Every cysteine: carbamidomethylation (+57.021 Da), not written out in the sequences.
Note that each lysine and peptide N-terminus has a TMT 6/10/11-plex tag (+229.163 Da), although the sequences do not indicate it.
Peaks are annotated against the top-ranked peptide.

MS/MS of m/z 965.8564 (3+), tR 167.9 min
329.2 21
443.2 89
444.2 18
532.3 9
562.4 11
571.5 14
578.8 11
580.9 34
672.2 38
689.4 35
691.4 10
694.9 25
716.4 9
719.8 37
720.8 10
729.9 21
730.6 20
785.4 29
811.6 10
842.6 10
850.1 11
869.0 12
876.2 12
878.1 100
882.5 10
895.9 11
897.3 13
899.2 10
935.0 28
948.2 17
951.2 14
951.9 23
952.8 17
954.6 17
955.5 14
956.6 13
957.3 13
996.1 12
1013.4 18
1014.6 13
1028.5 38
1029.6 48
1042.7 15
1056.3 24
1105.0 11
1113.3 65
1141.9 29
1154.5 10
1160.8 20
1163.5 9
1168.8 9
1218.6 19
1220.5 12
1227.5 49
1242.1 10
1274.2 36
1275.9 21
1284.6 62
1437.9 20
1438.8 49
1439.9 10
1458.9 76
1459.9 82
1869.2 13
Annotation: 443.2 = y4, 672.2 = y6, 785.4 = y7, 1028.5 = y9, 1437.9 = y13, 719.8 = y13++, 689.4 = b4, 1013.4 = b8, 1160.8 = b9, 580.9 = b9++, 1458.9 = b13, 729.9 = b13++, 842.6 = b15++, 878.1 = b16++, 935.0 = b17++, 1056.3 = b19++, 1163.5 = b21++, 1227.5 = b22++, 882.5 = b6-NH3, 329.2 = y3 or b1, 571.5 = y5 or y10++, 1284.6 = y25++ or b23++, 444.2 = y4 iso1, 1459.9 = b13 iso1
Hits:
1. VTMQPLGGFLGGAPQALGWITQNPGR [99%]
Molecular formula: C128[13C]4H208N35[15N]O35S | Matched intensity: 56% | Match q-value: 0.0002 | Protein's organism: Paratrimastix pyriformis | Precursor neutral mass: 2894.547 Da | Order not fixed by the main ion series: V1-Q4, P5-G8, L10-A13, P14-Q15, G18-W19, N23-R26

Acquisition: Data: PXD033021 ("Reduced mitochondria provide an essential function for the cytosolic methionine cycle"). Organism: Paratrimastix pyriformis. Recorded for this sample: material: cells; tmt channels: differential centrifugation subcellular fractions (LOPIT). The proteins underwent trypsin digestion. Instrument and fragmentation method: Orbitrap Fusion, CID. Fragment masses are of low resolution, good to about 0.5 m/z.